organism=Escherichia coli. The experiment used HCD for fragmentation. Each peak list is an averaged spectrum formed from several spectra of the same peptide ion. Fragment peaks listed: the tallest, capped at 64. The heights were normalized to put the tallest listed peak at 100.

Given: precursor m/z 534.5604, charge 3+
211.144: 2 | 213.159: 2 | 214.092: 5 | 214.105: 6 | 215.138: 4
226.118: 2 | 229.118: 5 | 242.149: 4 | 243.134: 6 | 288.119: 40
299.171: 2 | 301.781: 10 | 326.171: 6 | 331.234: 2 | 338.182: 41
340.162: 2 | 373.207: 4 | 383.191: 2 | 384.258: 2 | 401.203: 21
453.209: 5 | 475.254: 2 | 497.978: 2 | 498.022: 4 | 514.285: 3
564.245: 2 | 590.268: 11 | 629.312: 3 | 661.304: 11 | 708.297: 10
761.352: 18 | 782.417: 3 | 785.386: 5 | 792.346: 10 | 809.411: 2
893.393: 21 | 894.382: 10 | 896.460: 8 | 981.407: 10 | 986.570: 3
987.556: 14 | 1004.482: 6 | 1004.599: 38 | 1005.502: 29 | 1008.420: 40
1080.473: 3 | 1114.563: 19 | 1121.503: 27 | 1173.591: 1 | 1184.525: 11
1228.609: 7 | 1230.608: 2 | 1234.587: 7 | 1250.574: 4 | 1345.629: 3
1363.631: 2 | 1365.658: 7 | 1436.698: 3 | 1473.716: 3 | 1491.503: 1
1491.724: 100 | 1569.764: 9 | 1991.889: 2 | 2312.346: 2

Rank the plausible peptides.
S(ph)AELLDTMAHDYR
Posterior probability: 98%
Other contenders: none

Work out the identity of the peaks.
y2 = 338.182, b4-H3PO4 = 383.191, y3 = 453.209, y4 = 590.268, y5 = 661.304, y6 = 792.346, y7 = 893.393, y7 M+1 = 894.382, y8 = 1008.420, y9 = 1121.503, y10 = 1234.587, y11-H2O = 1345.629, y11 = 1363.631

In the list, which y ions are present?
y2, y3, y4, y5, y6, y7, y8, y9, y10 and y11.

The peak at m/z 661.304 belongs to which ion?
m/z 661.304 is labelled y5, which refers to the last 5 residues (AHDYR), charge 1+.